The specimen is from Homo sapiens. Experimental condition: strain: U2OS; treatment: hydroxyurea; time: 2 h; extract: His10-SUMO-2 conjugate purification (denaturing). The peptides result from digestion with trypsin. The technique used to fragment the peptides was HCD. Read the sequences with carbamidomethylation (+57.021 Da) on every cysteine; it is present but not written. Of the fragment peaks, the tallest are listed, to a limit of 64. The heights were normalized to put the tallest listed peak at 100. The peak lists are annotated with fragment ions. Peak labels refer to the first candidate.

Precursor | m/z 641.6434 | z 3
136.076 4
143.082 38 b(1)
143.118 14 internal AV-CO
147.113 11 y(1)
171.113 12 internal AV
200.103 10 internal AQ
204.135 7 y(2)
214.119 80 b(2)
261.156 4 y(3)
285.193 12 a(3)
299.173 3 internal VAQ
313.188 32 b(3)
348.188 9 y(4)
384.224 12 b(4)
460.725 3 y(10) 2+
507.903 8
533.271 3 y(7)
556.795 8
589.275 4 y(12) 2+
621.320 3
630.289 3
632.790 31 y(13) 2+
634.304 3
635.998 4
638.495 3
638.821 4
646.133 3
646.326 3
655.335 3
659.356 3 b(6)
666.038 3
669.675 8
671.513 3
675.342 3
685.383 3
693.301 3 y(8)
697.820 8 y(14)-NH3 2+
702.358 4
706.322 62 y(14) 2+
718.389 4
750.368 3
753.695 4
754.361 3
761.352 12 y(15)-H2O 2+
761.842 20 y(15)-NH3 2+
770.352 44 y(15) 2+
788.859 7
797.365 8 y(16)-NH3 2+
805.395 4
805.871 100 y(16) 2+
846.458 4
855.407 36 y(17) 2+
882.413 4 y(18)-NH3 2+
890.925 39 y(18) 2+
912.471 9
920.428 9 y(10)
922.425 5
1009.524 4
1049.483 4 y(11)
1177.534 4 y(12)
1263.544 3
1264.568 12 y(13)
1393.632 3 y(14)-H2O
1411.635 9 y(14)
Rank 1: (carb)-VAVAQFSQEARCGGASGGK 0.99
Theoretical neutral mass: 1921.9065 Da
Precursor error: +1.0 ppm
Matched intensity: 85%
Bonds covered: 15 of 18
Source protein: Sal-like protein 1 (SALL1, Q9NSC2)
Neutral mass: 1921.908 Da
Stretches of unproven order: A10-R11, G13-A15